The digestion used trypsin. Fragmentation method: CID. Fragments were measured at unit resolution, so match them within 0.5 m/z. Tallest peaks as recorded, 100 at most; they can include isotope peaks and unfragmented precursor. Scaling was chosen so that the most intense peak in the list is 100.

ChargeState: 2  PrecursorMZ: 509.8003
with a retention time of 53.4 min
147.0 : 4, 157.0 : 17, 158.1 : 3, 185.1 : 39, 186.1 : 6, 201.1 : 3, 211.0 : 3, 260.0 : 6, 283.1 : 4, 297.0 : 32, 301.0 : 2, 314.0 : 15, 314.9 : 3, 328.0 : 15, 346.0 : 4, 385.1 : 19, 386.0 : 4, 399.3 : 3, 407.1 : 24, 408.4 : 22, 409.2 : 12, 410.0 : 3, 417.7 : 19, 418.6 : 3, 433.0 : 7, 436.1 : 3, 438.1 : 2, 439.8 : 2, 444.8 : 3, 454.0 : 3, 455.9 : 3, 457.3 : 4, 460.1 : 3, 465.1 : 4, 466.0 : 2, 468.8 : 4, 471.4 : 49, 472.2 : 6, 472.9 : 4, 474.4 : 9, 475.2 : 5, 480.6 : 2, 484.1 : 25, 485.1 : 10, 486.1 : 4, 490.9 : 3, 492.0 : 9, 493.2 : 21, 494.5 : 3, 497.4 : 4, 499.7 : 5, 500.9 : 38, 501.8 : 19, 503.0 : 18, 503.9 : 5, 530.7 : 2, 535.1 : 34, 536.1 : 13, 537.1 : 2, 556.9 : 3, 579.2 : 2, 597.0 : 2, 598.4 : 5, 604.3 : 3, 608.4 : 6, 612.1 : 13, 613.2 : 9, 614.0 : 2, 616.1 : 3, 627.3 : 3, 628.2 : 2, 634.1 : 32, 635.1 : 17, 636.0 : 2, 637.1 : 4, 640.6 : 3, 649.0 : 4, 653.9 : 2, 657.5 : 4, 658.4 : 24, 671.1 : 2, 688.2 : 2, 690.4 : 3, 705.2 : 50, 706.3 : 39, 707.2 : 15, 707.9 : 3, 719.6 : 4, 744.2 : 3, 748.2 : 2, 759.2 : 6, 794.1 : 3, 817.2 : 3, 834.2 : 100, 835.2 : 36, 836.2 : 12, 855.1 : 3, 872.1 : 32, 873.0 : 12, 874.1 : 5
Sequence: ALEAVQFLK (99%)
Formula: C48H79N11O13 | Calculated mass: 1017.5859 Da | Matched intensity: 49% | Bond coverage: 7 of 8 | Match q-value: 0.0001 | Measured neutral mass: 1017.586 Da
Fragment matches:
| m/z | ion |
|---|---|
| 147.0 | y1 +K |
| 260.0 | y2 +L |
| 407.1 | y3 +F |
| 535.1 | y4 +Q |
| 634.1 | y5 +V |
| 705.2 | y6 +A |
| 834.2 | y7 +E |
| 417.7 | y7^2+ |
| 185.1 | b2 +AL |
| 314.0 | b3 +E |
| 385.1 | b4 +A |
| 484.1 | b5 +V |
| 612.1 | b6 +Q |
| 759.2 | b7 +F |
| 688.2 | y6-17 |
| 817.2 | y7-17 |
| 157.0 | a2 |
| 500.9 | p-18^2+ |
| 386.0 | b4 isotope |
| 485.1 | b5 isotope |
| 536.1 | y4 isotope |
| 635.1 | y5 isotope |
| 835.2 | y7 isotope |